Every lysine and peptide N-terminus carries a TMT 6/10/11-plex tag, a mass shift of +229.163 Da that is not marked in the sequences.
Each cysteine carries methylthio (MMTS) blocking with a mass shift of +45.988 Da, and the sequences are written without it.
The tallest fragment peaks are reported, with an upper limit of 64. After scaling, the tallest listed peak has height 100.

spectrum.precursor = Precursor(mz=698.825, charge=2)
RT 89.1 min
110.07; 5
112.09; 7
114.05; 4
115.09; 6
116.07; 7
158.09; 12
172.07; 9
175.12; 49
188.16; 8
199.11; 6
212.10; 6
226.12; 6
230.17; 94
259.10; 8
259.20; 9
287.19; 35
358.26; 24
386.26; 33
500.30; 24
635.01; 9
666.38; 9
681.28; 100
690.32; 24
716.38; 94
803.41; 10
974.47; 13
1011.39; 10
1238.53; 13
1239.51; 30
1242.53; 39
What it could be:
* GVNTDSGNVCR | very high, 99%
Intensity explained: 79% | Bonds covered: 7 of 10 | Source protein: Xaa-Pro dipeptidase (Pepd, Q5I0D7) | Taxon: Rattus norvegicus
Peak annotations: immonium R-NH3 (112.09) | y1-NH3 (158.09) | internal GN (172.07) | y1 (175.12) | whole tag (230.17) | internal SGN (259.10) | a1 (259.20) | b1 (287.19) | a2 (358.26) | b2 (386.26) | b3 (500.30) | y6 (681.28) | p-NH3++ (690.32) | b5 (716.38) | b6 (803.41) | b8 (974.47) | y9 (1011.39)

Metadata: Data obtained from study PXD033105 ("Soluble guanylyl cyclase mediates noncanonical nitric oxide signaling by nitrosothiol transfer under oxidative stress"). Organisms in this study: Mus musculus and Rattus norvegicus. Protease used: trypsin. What were the spectra measured on? Q Exactive HF.